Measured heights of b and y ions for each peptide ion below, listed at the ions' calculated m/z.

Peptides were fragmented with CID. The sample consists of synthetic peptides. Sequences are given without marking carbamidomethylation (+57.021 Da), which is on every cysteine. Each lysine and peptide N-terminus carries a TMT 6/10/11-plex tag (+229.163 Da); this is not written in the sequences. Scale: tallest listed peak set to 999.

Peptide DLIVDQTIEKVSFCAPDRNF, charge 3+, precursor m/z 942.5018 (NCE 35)
(345.197 337) [b1]
(436.230 269) [y3]
(458.281 202) [b2]
(551.257 11) [y4]
(557.243 34) [y9 2+]
(571.365 483) [b3]
(648.310 191) [y5]
(670.434 236) [b4]
(719.347 101) [y6]
(785.461 999) [b5]
(807.479 348) [b10 2+]
(849.927 258) [y12 2+]
(857.014 483) [b11 2+]
(879.378 202) [y7]
(900.530 191) [b12 2+]
(906.469 539) [y13 2+]
(913.519 123) [b6]
(956.993 79) [y14 2+]
(974.064 67) [b13 2+]
(1014.567 135) [b7]
(1021.022 640) [y15 2+]
(1026.446 101) [y8]
(1054.079 348) [b14 2+]
(1089.598 281) [b15 2+]
(1113.478 471) [y9]
(1128.070 269) [y17 2+]
(1138.124 67) [b16 2+]
(1184.612 112) [y18 2+]
(1195.638 483) [b17 2+]
(1212.547 168) [y10]
(1241.154 292) [y19 2+]
(1256.694 101) [b9]
(1713.020 11) [b11]
(1800.052 22) [b12]

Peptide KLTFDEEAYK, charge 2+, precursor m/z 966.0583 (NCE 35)
(376.276 140) [y1]
(532.331 40) [b5 2+]
(539.339 160) [y2]
(587.428 280) [b1]
(596.853 20) [b6 2+]
(610.376 290) [y3]
(661.374 50) [b7 2+]
(672.848 30) [y9 2+]
(696.892 80) [b8 2+]
(700.512 110) [b2]
(739.419 160) [y4]
(778.424 30) [b9 2+]
(801.560 110) [b3]
(868.461 789) [y5]
(948.628 160) [b4]
(983.488 90) [y6]
(1063.655 999) [b5]
(1130.557 110) [y7]
(1192.698 170) [b6]
(1231.604 220) [y8]
(1321.740 320) [b7]
(1344.688 340) [y9]
(1392.777 210) [b8]
(1555.841 160) [b9]

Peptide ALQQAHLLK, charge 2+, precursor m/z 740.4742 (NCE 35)
(301.207 290) [b1]
(370.255 10) [y4 2+]
(376.276 919) [y1]
(414.291 330) [b2]
(439.756 100) [b6 2+]
(469.803 20) [y6 2+]
(489.360 999) [y2]
(496.298 90) [b7 2+]
(533.832 10) [y7 2+]
(542.350 519) [b3]
(552.840 40) [b8 2+]
(590.374 180) [y8 2+]
(602.444 689) [y3]
(670.409 879) [b4]
(810.540 519) [y5]
(878.505 679) [b6]
(938.598 300) [y6]
(991.589 659) [b7]
(1066.657 240) [y7]
(1104.673 599) [b8]
(1179.741 250) [y8]

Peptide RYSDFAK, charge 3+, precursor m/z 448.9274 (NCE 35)
(275.171 10) [b2 2+]
(318.687 20) [b3 2+]
(376.276 999) [y1]
(386.271 10) [b1]
(485.253 30) [b6 2+]
(549.335 30) [b2]
(594.381 659) [y3]

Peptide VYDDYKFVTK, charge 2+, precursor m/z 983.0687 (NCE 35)
(329.239 100) [b1]
(376.276 140) [y1]
(477.323 290) [y2]
(492.302 100) [b2]
(576.392 140) [y3]
(607.329 519) [b3]
(622.394 889) [y6 2+]
(679.908 689) [y7 2+]
(695.376 140) [b7 2+]
(722.356 999) [b4]
(723.460 380) [y4]
(737.421 90) [y8 2+]
(744.911 50) [b8 2+]
(795.434 90) [b9 2+]
(818.953 250) [y9 2+]
(885.419 80) [b5]
(1080.718 140) [y5]
(1242.677 180) [b6]
(1243.781 909) [y6]
(1358.808 500) [y7]
(1389.745 170) [b7]
(1473.835 120) [y8]
(1488.814 180) [b8]
(1589.862 160) [b9]
(1636.899 190) [y9]

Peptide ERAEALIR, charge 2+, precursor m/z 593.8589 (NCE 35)
(175.119 150) [y1]
(288.203 40) [y2]
(358.200 50) [b4 2+]
(359.213 160) [b1]
(393.719 10) [b5 2+]
(401.287 50) [y3]
(414.756 240) [y7 2+]
(450.261 100) [b6 2+]
(472.324 699) [y4]
(506.803 460) [b7 2+]
(515.314 589) [b2]
(586.351 999) [b3]
(601.367 100) [y5]
(672.404 230) [y6]
(715.394 619) [b4]
(786.431 10) [b5]
(828.505 100) [y7]
(899.515 130) [b6]
(1012.599 549) [b7]